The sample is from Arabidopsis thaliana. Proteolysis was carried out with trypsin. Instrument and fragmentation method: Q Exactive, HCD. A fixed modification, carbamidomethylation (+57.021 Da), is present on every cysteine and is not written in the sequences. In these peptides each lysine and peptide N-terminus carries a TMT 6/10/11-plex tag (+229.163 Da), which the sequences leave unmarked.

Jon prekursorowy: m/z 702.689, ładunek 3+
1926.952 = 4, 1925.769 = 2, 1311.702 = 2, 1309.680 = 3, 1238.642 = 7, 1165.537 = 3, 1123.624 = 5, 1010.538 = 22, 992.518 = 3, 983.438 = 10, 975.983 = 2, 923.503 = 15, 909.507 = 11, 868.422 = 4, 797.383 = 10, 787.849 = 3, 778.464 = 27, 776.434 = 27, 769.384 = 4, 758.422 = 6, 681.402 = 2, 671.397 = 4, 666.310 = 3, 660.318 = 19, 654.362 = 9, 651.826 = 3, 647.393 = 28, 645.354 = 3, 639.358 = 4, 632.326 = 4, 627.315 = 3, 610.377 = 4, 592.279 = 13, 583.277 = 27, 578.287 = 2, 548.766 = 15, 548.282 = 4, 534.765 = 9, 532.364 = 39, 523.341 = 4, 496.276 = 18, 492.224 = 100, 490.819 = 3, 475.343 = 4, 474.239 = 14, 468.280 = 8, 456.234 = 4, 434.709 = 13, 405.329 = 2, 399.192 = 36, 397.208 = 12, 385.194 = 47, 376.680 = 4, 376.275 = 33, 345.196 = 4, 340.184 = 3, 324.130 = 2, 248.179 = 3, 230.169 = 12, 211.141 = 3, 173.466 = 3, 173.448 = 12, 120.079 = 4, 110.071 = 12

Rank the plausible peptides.
1. DEWHADLSFEDGVK	99%

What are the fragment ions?
110.071 -> imm(H) | 120.079 -> imm(F) | 230.169 -> cleaved tag | 324.130 -> internal HAD | 345.196 -> b1 | 376.275 -> y1 | 399.192 -> b4²⁺ | 434.709 -> b5²⁺ | 456.234 -> b2-H2O | 474.239 -> b2 | 475.343 -> y2 | 492.224 -> b6²⁺ | 532.364 -> y3 | 548.766 -> b7²⁺ | 583.277 -> b8-H2O²⁺ | 592.279 -> b8²⁺ | 632.326 -> a3 | 647.393 -> y4 | 660.318 -> b3 | 758.422 -> y5-H2O | 769.384 -> a4 | 776.434 -> y5 | 787.849 -> b11²⁺ | 797.383 -> b4 | 868.422 -> b5 | 923.503 -> y6 | 983.438 -> b6 | 992.518 -> y7-H2O | 1010.538 -> y7 | 1123.624 -> y8 | 1165.537 -> b8-H2O | 1238.642 -> y9 | 1309.680 -> y10

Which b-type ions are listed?
b1, b2, b3, b4, b5, b6, b7, b8 and b11.

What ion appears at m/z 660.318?
The ion b3 accounts for m/z 660.318: the first 3 residues (DEW), charge 1+.

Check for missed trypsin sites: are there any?
No site was missed.

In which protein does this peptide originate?
Proteasome subunit beta type-4 (PBG1, Q7DLR9), residues 175 to 188 (not unique: other genes encoding it, 1).